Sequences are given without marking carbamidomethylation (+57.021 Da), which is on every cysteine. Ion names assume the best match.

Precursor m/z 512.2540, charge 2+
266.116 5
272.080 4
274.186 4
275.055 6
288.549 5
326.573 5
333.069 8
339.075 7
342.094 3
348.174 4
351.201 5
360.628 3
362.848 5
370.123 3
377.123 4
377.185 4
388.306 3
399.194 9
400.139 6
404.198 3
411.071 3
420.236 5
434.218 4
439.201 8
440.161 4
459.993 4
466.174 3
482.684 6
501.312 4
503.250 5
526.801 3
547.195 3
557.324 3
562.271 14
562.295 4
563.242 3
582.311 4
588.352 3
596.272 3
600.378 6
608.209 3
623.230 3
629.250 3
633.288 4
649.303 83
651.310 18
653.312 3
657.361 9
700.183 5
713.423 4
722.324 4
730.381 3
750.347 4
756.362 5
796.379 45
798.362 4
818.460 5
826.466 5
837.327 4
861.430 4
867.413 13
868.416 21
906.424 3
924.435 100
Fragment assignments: 924.44 [y8], 649.30 [y5], 796.38 [y6], 562.27 [y4], 867.41 [y7], 503.25 [prec-H2O^2], 434.22 [y7^2], 274.19 [y2], 906.42 [y8-H2O], 466.17 [internal AFSC]
Proposed sequence: VGAFSCQVR
Assignment confidence: very high, 99%
Mods: only the fixed ones; Monoisotopic mass: 1022.4967 Da; Explained intensity: 50%; Bonds covered: 6 of 8; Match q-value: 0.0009; Protein match: OAR protein (CCNA_00974, A0A0H3C6X0); Position in protein: 687-695; Taxon: Caulobacter vibrioides; Precursor neutral mass: 1022.493 Da; Termini: one end was not made by the enzyme; Residues whose order the peaks leave open: C6-Q7, V8-R9

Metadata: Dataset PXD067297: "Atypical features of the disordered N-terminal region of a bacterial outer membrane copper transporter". In terms of species, the sample is from Caulobacter vibrioides NA1000. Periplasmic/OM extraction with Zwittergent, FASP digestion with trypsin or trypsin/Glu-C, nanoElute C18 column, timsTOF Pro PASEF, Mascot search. The sample: strain: NA1000; medium: PYE. The proteins were cleaved with trypsin. Recorded on timsTOF Pro.